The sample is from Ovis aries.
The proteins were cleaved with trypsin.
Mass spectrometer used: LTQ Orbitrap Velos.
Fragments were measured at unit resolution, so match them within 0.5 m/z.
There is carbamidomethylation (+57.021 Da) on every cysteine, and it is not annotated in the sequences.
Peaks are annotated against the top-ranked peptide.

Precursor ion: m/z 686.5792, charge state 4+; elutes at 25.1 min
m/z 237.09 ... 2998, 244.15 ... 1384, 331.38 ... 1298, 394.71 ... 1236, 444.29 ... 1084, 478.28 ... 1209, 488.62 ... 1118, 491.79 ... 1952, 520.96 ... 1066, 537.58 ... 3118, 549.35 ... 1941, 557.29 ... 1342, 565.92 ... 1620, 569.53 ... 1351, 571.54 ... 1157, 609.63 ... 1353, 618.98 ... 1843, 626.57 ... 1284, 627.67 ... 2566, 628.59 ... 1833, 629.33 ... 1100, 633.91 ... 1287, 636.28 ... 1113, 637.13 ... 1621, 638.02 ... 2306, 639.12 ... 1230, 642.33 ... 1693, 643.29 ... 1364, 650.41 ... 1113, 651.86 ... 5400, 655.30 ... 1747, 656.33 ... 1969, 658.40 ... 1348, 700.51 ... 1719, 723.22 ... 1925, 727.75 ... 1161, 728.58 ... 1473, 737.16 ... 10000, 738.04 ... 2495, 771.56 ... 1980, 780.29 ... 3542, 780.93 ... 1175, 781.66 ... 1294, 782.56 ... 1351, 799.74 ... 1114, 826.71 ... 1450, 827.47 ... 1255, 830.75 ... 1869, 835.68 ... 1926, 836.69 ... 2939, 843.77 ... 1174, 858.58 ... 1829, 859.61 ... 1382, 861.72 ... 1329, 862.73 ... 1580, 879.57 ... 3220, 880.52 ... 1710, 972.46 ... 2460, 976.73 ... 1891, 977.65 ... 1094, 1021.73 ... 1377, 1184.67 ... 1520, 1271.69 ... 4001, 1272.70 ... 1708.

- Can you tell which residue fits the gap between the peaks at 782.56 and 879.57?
  With a residue mass of 97.05, proline (P) matches the gap of 97.01.

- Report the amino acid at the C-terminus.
  Lysine, K.

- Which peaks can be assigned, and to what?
  537.58: y(11)++ | 565.92: y(12)++ | 571.54: b(5) | 609.63: y(13)++ | 638.02: y(14)++ | 700.51: b(6) | 737.16: y(16)++ | 780.29: y(17)++ | 782.56: y(8) | 858.58: b(8) | 879.57: y(9) | 880.52: y(9) isotope | 976.73: y(10) | 977.65: y(10) isotope | 1021.73: b(9) | 1184.67: b(10) | 1271.69: b(11) | 1272.70: b(11) isotope

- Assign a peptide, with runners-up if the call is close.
  VDKNNEGTYYSPTGSGPPPSGSHVAPK - firm

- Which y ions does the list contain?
  y8, y9, y10, y11, y12, y13, y14, y16 and y17.

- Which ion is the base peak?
  At m/z 737.16 the ion is y(16)++, which denotes the last 16 residues (PTGSGPPPSGSHVAPK), charge 2+.